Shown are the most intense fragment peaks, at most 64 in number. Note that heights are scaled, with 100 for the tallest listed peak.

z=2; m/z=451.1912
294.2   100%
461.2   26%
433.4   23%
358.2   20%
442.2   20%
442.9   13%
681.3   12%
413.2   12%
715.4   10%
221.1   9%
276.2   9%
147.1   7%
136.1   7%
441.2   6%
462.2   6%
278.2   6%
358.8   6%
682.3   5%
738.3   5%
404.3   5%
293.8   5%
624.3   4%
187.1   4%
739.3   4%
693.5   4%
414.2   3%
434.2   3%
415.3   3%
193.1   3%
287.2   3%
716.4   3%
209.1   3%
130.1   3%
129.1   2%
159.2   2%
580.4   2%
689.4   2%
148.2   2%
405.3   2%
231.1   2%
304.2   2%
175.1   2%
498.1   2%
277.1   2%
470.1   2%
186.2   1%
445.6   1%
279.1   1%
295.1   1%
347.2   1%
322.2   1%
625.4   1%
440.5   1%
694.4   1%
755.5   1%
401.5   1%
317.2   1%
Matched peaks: y1 +R (175.1), y3 +GD (347.2), y4 +G (404.3), y5 +G (461.2), y6 +Y (624.3), y7 +G (681.3), y8 +G (738.3), b2 +YG (221.1), b3 +G (278.2), b4 +Y (441.2), a2 (193.1), a4 (413.2), parent-H2O 2+ (442.2), y4 13C (405.3), y5 13C (462.2), y6 13C (625.4), y7 13C (682.3)
Likeliest peptide: YGGYGGGDR, secure
Mods: none
Molecular formula: C38H52N12O14
Precursor mass error: -5.3 ppm
Bonds covered: 7 of 8
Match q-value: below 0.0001
Organism: Prymnesium parvum
Measured neutral mass: 900.368 Da

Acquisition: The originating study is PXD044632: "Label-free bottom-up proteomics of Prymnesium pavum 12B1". The biological material was derived from Prymnesium parvum. The sample: strain: 12B1; material: lyophilized cell pellet; extract: tryptic peptides (urea/SDS lysate). The digesting enzyme was trypsin. Recorded with CID fragmentation (instrument: Orbitrap Fusion). Expect fragment mass errors of up to 0.5 m/z.